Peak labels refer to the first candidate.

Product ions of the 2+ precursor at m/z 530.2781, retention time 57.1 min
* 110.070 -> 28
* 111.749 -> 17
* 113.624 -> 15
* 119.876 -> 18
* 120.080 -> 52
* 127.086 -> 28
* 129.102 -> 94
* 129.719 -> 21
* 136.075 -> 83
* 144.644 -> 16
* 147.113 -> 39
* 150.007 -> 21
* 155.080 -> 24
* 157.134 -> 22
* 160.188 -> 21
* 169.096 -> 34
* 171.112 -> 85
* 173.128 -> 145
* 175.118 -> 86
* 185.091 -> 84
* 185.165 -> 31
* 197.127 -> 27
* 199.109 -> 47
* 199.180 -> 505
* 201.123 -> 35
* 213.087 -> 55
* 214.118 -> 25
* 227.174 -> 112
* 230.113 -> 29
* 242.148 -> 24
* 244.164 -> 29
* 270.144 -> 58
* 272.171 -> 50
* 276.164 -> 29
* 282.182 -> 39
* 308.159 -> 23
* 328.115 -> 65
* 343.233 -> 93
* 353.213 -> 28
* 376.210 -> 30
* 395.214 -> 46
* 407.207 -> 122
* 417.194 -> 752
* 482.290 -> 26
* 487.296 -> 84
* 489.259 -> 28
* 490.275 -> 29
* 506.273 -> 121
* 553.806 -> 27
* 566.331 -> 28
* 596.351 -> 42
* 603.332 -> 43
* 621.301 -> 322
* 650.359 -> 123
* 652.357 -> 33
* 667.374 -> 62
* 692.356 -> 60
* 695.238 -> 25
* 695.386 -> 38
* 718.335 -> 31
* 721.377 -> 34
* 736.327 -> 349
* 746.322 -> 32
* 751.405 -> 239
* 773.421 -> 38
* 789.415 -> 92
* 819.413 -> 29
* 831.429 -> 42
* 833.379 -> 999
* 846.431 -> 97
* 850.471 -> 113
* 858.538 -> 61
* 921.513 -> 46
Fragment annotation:
m/z 175.118: y1
m/z 276.164: y2
m/z 407.207: y3
m/z 506.273: y4
m/z 621.301: y5
m/z 736.327: y6
m/z 833.379: y7
m/z 417.194: y7^2
m/z 227.174: b2
m/z 199.180: a2
m/z 185.091: internal PD-CO
m/z 213.087: internal PD
m/z 328.115: internal PDD
Suggested sequence: LIPDDVMTR - confident
Formula: C45H78N12O15S
Precursor error: -1.3 ppm
Matched intensity: 56%
Backbone bonds with an ion: 7 of 8
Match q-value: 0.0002
Measured neutral mass: 1058.542 Da
Likely co-fragmented peptide: TPALVNAAVTYSKPR, charge 3, m/z 529.97; its peaks: b3 270.144, y2 272.171, y4 487.296, y5 650.359, b7 667.374, y6 751.405, y7 850.471, y8 921.513

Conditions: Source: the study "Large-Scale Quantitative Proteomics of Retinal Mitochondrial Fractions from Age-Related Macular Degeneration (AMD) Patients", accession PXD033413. Sampled organism(s): Homo sapiens. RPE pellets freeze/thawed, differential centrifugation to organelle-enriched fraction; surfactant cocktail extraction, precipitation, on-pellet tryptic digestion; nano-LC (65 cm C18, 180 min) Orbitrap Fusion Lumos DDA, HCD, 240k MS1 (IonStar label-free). Proteolysis was carried out with trypsin. Mass spectrometer used: Orbitrap Fusion Lumos.